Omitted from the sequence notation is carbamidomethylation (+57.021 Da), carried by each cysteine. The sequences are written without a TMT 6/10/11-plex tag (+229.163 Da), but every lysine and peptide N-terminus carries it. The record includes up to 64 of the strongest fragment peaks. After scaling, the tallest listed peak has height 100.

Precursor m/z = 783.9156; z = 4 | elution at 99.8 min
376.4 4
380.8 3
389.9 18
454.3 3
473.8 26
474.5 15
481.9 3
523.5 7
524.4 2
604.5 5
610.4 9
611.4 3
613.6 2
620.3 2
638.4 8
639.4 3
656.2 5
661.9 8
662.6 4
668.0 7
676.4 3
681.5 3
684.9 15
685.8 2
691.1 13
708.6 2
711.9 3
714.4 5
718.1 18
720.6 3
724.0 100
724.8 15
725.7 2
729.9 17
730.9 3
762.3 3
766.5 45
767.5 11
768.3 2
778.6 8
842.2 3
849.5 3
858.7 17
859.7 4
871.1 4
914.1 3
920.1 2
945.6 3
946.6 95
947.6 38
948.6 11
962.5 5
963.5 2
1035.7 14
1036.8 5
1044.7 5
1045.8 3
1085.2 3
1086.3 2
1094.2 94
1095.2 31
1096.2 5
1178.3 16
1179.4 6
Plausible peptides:
  CVACQNPDKPSPSTSVPAPASFK (99%)
Molecular formula: C128[13C]12H225N32[15N]3O41S2 | Calculated mass: 3131.6352 Da | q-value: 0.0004 | Protein: E3 SUMO-protein ligase RanBP2 (RANBP2, P49792) | Position in protein: 1563-1585 | Taxon: Homo sapiens | Observed mass: 3131.633 Da
Interpreted peaks: 946.6 y7; 1094.2 b16²⁺; 766.5 b9²⁺; 947.6 y7 13C; 473.8 y7²⁺; 389.9 y5²⁺; 858.7 b11²⁺ or y20³⁺; 1178.3 b18²⁺; 1035.7 b15-H2O²⁺; 610.4 y3; 778.6 y5; 1044.7 b15²⁺; 962.5 b6; 376.4 y1; 681.5 y4; 849.5 y6; 720.6 b4; 611.4 y3 13C; 963.5 b6 13C

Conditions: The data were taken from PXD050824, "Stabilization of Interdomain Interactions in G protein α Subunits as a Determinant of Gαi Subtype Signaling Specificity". Sample origin: Homo sapiens. On-bead tryptic digestion of proximity-labeled proteins, TMT 11-plex labeling, high-pH reversed-phase fractionation into eight fractions; nanoLC C18 50 cm, Orbitrap Fusion with multinotch SPS-MS3 quantitation. The peptides come from proteins digested with trypsin. Precursors were fragmented using CID; instrument: Orbitrap Fusion. Fragment masses are of low resolution, good to about 0.5 m/z.